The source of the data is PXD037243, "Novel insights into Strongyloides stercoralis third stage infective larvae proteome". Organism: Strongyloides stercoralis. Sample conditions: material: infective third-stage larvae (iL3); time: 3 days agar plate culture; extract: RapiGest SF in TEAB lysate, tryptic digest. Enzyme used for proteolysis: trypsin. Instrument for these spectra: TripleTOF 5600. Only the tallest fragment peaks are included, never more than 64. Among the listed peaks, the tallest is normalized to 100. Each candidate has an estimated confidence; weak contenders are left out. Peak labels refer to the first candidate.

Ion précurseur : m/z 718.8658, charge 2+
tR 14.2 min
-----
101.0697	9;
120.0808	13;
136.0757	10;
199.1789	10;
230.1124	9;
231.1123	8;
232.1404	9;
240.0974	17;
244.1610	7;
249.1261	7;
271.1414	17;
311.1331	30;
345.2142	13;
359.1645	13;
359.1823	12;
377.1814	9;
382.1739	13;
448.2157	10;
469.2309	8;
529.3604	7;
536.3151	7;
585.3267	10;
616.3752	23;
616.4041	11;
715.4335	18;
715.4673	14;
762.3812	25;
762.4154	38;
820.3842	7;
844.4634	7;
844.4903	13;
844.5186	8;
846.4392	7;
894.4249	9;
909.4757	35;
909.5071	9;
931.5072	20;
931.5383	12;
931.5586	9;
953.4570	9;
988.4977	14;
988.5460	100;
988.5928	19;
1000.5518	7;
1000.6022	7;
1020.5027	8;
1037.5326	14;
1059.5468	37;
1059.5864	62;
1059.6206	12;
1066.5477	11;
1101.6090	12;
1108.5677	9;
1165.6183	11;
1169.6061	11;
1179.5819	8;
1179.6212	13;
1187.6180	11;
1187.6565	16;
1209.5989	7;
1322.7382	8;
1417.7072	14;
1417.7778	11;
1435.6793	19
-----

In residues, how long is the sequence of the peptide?
12 residues long.

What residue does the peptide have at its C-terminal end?
Lysine (K).

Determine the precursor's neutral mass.
In daltons, 1435.717, from (m/z − 1.00728) × 2.

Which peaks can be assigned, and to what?
536.3151: y4, 762.4154: y6, 909.4757: y7, 1037.5326: y8, 1108.5677: y9, 1179.6212: y10, 1020.5027: y8-NH3, 240.0974: b2-H2O, 311.1331: b3-H2O, 382.1739: b4-H2O, 230.1124: a2, 271.1414: int. QAA, 469.2309: int. PEIE, 120.0808: imm F

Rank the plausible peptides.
{"EQAAQFPEIEFK": "99%"}

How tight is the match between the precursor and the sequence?
A theoretical m/z of 718.8564 puts the error at +13.0 ppm.

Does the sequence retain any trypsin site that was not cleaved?
Missed sites: 0.

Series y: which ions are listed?
y4, y6, y7, y8, y9 and y10.